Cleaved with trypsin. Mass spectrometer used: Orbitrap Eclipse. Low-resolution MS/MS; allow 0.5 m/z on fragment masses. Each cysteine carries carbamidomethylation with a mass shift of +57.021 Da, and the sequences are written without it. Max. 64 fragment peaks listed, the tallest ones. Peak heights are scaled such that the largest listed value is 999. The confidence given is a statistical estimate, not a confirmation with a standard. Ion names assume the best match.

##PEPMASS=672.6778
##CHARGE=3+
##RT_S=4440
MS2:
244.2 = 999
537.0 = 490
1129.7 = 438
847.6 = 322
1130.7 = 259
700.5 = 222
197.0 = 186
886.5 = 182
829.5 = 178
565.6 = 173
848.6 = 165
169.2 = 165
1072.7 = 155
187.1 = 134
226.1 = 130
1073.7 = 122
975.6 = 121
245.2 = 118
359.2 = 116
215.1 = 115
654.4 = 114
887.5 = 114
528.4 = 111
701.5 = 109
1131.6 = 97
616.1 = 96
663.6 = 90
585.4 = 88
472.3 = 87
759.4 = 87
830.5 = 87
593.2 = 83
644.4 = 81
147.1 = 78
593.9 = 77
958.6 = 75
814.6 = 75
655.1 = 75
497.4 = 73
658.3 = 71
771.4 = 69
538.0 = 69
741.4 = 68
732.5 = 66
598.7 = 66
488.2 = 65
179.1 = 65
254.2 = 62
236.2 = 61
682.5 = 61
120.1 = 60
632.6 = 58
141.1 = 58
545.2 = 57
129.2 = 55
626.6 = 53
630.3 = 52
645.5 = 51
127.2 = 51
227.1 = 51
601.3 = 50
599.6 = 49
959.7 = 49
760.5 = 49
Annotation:
147.1 y1
886.5 y8
472.3 y9^2+
1129.7 y11
565.6 y11^2+
759.4 b9
958.6 b11
537.0 b12^2+
732.5 y7-NH3
741.4 b9-H2O
528.4 b12-H2O^2+
760.5 b9 isotope
959.7 b11 isotope
Interpretation: AGSKEAASGKADGHAATLVM[+15.9949]K - 0.99
PTMs: oxidation on M20
Elemental formula: C83H142N26O30S
Bond coverage: 6 of 20
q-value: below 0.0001